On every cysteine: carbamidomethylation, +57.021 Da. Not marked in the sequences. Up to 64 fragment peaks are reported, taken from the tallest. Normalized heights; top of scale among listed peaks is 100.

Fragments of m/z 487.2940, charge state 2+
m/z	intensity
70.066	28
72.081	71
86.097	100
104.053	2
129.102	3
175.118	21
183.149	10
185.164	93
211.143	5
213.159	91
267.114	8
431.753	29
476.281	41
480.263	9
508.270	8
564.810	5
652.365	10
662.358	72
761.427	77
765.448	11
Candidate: VLVWTVTR (0.98)
Modified residues: none; Calculated mass: 972.5757 Da; Mass error: -2.3 ppm; Intensity explained: 82%; Backbone bonds with an ion: 4 of 7; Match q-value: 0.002; From protein: CBS domain protein (PP_1459, Q88MV9); Residues: 394-401; Organism: Pseudomonas putida; Neutral mass: 972.573 Da
Fragment ions:
72.081,imm(V)
86.097,imm(L/I)
175.118,y1
185.164,a2
213.159,b2
476.281,y4
662.358,y5
761.427,y6

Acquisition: The sample was sourced from Pseudomonas putida KT2440. Recorded for this sample: strain: PaW85 (KT2440 isogenic); material: whole cells; genotype: wild type; medium: M9 glucose + casamino acids; time: mid-log phase. Cleaved with trypsin. MS instrument: LTQ Orbitrap XL.